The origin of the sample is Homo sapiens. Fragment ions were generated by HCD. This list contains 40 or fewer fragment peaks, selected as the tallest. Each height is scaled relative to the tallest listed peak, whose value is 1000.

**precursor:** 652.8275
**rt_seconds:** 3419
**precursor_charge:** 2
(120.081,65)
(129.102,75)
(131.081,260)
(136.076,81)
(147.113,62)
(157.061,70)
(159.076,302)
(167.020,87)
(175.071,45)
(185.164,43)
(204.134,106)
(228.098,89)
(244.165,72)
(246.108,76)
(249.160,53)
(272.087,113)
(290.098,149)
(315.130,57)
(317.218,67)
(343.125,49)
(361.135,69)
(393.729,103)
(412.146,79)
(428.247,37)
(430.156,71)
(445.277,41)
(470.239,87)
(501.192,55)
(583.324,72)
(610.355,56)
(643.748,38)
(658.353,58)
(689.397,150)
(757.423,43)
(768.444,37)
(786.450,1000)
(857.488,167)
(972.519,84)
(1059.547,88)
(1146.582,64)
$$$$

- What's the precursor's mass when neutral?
  1303.640 Da [(m/z − 1.00728) × 2].

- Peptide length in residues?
  Peptide length = 13 residues.

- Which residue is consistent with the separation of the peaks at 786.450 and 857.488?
  Measured gap 71.038 versus residue mass 71.037: a match to alanine (A).

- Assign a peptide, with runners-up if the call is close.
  {"SASSDAPPFQLGK": "very high"}

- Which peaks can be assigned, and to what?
  immonium F 120.081
y1-H2O 129.102
a2 131.081
y1 147.113
SS-H2O internal 157.061
b2 159.076
SS internal 175.071
y2 204.134
b3-H2O 228.098
b3 246.108
SSD-H2O internal 272.087
SSD internal 290.098
b4-H2O 315.130
y3 317.218
ASSD internal 361.135
y7^2+ 393.729
y4-NH3 428.247
b5-H2O 430.156
y4 445.277
PPFQ internal 470.239
b6-H2O 501.192
PPFQL internal 583.324
y6 689.397
y7 786.450
y8 857.488
y9 972.519
y10 1059.547
y11 1146.582